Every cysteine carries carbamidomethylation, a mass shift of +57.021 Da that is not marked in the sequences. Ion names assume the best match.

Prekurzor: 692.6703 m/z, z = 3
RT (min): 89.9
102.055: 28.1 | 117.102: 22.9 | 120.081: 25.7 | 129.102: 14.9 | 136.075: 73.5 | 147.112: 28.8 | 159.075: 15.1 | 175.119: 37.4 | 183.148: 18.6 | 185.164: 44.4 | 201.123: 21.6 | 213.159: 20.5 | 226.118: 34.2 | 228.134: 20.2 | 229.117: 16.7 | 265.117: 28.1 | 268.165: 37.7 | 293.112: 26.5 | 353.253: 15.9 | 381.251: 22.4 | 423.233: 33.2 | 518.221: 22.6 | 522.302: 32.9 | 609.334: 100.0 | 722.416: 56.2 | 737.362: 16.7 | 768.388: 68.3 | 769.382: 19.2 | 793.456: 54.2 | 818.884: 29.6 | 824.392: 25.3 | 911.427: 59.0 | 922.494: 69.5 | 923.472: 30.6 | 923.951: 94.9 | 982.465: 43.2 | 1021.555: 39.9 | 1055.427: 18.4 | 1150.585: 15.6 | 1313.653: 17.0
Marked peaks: 102.06: a1, 120.08: immonium F, 136.08: immonium Y, 159.08: int AS, 175.12: y1, 201.12: int LS, 226.12: int PQ, 229.12: int EV, 265.12: a2, 293.11: b2, 423.23: y3, 518.22: int PQYE, 522.30: y4, 609.33: y5, 722.42: y6, 793.46: y7, 922.49: y8, 1021.56: y9, 1055.43: b9
Candidate: EYASSPQYEVEALSVFTR
Conf.: high, 99%
Alternative assignments: none
Monoisotopic mass: 2074.9848 Da
Backbone bonds with an ion: 9 of 17
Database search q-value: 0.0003
Precursor neutral mass: 2074.989 Da

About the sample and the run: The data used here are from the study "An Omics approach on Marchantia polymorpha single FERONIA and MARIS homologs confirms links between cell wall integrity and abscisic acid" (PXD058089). organism=Marchantia polymorpha. The sample: run type: fraction series; material: thallus with rhizoids; pooled conditions: Tak-1, Tak-2, Mpfer-1, Mpmri-1; extract: strong cation exchange fractionation; fraction: SCX fraction 6. The peptides result from digestion with trypsin. Instrument: Q Exactive Plus; fragmentation: HCD.